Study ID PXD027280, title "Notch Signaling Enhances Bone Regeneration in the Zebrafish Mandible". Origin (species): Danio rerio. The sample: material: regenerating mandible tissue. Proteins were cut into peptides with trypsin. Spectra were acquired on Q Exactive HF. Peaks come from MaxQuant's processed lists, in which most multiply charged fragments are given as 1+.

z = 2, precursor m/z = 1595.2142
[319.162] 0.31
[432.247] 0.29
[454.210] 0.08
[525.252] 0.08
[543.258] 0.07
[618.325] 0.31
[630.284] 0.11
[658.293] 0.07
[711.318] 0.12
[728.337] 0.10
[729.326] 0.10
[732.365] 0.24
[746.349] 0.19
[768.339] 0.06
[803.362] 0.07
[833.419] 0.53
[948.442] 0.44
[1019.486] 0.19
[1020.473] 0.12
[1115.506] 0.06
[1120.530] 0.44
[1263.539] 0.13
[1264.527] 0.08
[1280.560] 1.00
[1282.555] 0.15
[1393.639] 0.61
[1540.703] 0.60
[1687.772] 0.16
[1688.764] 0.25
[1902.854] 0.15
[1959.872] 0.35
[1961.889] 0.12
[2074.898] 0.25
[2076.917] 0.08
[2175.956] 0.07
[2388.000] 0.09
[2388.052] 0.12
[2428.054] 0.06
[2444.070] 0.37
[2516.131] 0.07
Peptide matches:
* GTLSMANAGPNTN[Deamidated]GSQFFIC[Carbamidomethyl]TADTNWLDGK: 98%
Modifications: deamidation on N13 and carbamidomethylation on C20 | Chemical formula: C136H205N37O48S2 | Calculated monoisotopic mass: 3188.4179 Da | Mass error: -1.3 ppm | Bonds covered: 18 of 29 | Protein's organism: Danio rerio | Residues whose order the peaks leave open: G1-A8, P10-N11, S15-Q16, D28-K30
Fragment assignments:
[319.162] 0.31 "y3+"
[432.247] 0.29 "y4+"
[454.210] 0.08 "?"
[525.252] 0.08 "?"
[543.258] 0.07 "b6-H2O+"
[618.325] 0.31 "y5+"
[630.284] 0.11 "?"
[658.293] 0.07 "b7-NH3+"
[711.318] 0.12 "?"
[728.337] 0.10 "b8-H2O+"
[729.326] 0.10 "b8-NH3+"
[732.365] 0.24 "y6+"
[746.349] 0.19 "b8+"
[768.339] 0.06 "?"
[803.362] 0.07 "b9+"
[833.419] 0.53 "y7+"
[948.442] 0.44 "y8+"
[1019.486] 0.19 "y9+"
[1020.473] 0.12 "?"
[1115.506] 0.06 "b12+"
[1120.530] 0.44 "y10+"
[1263.539] 0.13 "y11-NH3+"
[1264.527] 0.08 "?"
[1280.560] 1.00 "y11+"
[1282.555] 0.15 "?"
[1393.639] 0.61 "y12+"
[1540.703] 0.60 "y13+"
[1687.772] 0.16 "y14+"
[1688.764] 0.25 "y14+ isotope"
[1902.854] 0.15 "y16+"
[1959.872] 0.35 "y17+"
[1961.889] 0.12 "?"
[2074.898] 0.25 "y18+"
[2076.917] 0.08 "?"
[2175.956] 0.07 "y19+"
[2388.000] 0.09 "?"
[2388.052] 0.12 "?"
[2428.054] 0.06 "?"
[2444.070] 0.37 "y22+"
[2516.131] 0.07 "?"